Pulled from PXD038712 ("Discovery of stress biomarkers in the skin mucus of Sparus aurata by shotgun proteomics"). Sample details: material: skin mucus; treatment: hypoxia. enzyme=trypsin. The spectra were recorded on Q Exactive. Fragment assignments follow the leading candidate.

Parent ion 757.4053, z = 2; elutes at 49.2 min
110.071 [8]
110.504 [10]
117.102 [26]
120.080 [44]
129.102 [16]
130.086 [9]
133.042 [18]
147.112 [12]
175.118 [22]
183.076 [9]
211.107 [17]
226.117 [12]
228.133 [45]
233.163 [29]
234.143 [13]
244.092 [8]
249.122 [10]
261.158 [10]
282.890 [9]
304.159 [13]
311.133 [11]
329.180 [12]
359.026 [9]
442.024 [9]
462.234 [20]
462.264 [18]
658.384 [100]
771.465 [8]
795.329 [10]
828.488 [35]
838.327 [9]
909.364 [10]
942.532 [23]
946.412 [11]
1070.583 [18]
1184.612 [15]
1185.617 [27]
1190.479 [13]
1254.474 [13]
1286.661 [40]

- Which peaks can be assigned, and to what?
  {"y1": 175.118, "y4": 462.264, "y6": 658.384, "y7": 771.465, "y8": 828.488, "y9": 942.532, "y10": 1070.583, "y11": 1185.617, "y12": 1286.661, "b2": 228.133, "b3": 329.180, "b2-NH3": 211.107, "internal DQ": 244.092}

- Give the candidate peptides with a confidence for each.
  VQTDQNGLPVSTVR
Est. probability: 0.99

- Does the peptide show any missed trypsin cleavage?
  None were missed.

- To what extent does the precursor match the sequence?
  By calculation the m/z is 757.4021, which means an error of +4.2 ppm.

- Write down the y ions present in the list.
  y1, y4, y6, y7, y8, y9, y10, y11 and y12.